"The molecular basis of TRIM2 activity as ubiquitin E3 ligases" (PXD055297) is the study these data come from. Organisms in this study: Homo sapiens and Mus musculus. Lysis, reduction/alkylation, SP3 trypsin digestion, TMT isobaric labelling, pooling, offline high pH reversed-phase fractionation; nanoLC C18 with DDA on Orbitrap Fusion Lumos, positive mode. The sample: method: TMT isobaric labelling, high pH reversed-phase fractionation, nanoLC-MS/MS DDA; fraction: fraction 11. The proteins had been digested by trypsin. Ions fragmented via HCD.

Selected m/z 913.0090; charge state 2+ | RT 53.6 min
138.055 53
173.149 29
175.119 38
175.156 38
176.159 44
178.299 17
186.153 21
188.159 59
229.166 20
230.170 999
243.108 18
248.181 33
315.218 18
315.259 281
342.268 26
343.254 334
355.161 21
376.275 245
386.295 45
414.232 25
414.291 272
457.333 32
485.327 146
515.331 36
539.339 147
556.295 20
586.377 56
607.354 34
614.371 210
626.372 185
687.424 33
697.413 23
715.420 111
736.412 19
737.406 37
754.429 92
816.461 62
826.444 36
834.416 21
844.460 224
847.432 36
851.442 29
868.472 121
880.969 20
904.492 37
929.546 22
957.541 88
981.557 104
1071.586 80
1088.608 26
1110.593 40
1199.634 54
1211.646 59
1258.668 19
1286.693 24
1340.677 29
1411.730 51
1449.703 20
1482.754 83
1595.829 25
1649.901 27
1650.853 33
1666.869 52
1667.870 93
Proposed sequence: [TMT6plex]-IAAETELNQSYK[TMT6plex]
ID confidence: 99%
Mods: a TMT 6/10/11-plex tag on the N-terminus and a TMT 6/10/11-plex tag on K12 | Calculated monoisotopic mass: 1824.0035 Da | Precursor mass error: -0.0 ppm | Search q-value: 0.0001 | Source protein: Importin-8 (Ipo8, Q7TMY7) | Protein positions: 20-31
Labelled peaks: 230.170 is tag ion | 243.108 is int(NQ) | 315.259 is a1 | 343.254 is b1 | 376.275 is y1 | 386.295 is a2 | 414.291 is b2 | 457.333 is a3 | 485.327 is b3 | 539.339 is y2 | 586.377 is a4 | 614.371 is b4 | 626.372 is y3 | 687.424 is a5 | 697.413 is b5-H2O | 715.420 is b5 | 736.412 is y4-H2O | 737.406 is y4-NH3 | 754.429 is y4 | 816.461 is a6 | 826.444 is b6-H2O | 844.460 is b6 | 851.442 is y5-NH3 | 868.472 is y5 | 904.492 is parent-NH3^2+ | 929.546 is a7 | 957.541 is b7 | 981.557 is y6 | 1071.586 is b8 | 1110.593 is y7 | 1199.634 is b9 | 1211.646 is y8 | 1340.677 is y9 | 1411.730 is y10 | 1482.754 is y11